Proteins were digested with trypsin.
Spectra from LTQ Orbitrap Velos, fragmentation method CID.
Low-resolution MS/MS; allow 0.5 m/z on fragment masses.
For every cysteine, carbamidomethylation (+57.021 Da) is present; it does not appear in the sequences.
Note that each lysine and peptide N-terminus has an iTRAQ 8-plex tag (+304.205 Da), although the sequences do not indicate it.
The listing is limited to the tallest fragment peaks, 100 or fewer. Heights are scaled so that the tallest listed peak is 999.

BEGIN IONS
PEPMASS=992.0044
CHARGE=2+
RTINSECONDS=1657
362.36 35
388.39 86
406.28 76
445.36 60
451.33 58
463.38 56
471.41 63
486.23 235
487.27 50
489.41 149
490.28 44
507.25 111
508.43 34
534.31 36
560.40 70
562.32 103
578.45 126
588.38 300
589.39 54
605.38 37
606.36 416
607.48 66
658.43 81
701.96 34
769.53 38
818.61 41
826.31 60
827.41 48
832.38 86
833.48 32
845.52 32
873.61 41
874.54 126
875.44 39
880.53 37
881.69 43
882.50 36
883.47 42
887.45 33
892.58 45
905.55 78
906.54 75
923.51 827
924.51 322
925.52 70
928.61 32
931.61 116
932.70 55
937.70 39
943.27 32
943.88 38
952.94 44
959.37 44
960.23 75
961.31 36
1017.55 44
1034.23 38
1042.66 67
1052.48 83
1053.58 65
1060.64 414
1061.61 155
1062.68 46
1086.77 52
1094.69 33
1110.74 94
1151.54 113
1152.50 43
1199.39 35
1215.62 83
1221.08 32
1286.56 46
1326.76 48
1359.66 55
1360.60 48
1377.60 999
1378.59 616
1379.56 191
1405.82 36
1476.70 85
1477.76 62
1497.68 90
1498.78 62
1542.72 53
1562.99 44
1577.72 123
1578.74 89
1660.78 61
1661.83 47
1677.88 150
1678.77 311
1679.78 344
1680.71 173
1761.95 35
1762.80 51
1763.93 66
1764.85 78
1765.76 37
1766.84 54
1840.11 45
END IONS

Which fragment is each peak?
y(4): 486.23
y(7): 826.31
y(8): 923.51
y(9): 1052.48
y(10): 1151.54
y(12): 1377.60
y(13): 1476.70
y(14): 1577.72
b(1): 406.28
b(2): 507.25
b(3): 606.36
b(5): 832.38
b(6): 931.61
b(7): 1060.64
b(11): 1497.68
y(12)-H2O: 1359.66
b(2)-H2O: 489.41
b(3)-H2O: 588.38
b(7)-H2O: 1042.66
a(3): 578.45
y(4)+i: 487.27
b(2)+i: 508.43
b(3)+i: 607.48
b(5)+i: 833.48
y(8)+i: 924.51
b(6)+i: 932.70
y(9)+i: 1053.58
b(7)+i: 1061.61
y(10)+i: 1152.50
y(12)+i: 1378.59
y(13)+i: 1477.76
b(11)+i: 1498.78
y(14)+i: 1578.74

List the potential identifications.
  TTVPEVEPPQDSHSR, probability 0.99